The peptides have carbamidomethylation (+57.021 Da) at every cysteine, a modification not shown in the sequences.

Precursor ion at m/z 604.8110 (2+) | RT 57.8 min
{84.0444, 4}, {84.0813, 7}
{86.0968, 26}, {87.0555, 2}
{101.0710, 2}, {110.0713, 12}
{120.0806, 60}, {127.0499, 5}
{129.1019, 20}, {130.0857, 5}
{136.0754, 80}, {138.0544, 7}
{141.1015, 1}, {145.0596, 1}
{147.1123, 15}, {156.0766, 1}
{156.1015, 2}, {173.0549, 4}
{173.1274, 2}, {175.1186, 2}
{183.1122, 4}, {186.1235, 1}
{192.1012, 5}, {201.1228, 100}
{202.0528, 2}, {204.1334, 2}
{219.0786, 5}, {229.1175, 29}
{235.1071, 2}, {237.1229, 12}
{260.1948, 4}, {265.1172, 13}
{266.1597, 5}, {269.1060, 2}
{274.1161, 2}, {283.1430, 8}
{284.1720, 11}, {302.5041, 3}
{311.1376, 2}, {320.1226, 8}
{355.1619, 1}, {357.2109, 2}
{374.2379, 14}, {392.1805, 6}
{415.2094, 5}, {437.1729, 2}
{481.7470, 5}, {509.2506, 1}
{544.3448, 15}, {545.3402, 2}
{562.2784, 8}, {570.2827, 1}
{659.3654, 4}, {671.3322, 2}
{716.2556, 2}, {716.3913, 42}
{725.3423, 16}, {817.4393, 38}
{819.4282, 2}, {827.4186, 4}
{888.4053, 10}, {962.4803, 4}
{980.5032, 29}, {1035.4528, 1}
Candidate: DIYTGDGINIK
Certainty: 0.99
Chemical formula: C53H85N13O19; Monoisotopic mass: 1207.6085 Da; Mass error: -0.8 ppm; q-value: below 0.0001; Neutral mass: 1207.607 Da; Order not fixed by the main ion series: D1-I2, G7-I8
Ion assignments: 84.0813 (immonium K-NH3), 86.0968 (immonium L/I), 87.0555 (immonium N), 129.1019 (y1-H2O), 130.0857 (y1-NH3), 136.0754 (immonium Y), 145.0596 (int(GD-CO)), 147.1123 (y1), 173.0549 (int(GD)), 201.1228 (a2), 229.1175 (b2), 237.1229 (int(YT-CO)), 260.1948 (y2), 265.1172 (int(YT)), 357.2109 (y3-NH3), 374.2379 (y3), 392.1805 (b3), 481.7470 (y9-H2O 2+), 544.3448 (y5), 659.3654 (y6), 716.3913 (y7), 817.4393 (y8), 980.5032 (y9)

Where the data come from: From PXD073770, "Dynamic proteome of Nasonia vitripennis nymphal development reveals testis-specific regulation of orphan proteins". This sample is of Nasonia vitripennis origin. Protease for the digest: trypsin. The mass spectrometer was Q Exactive HF.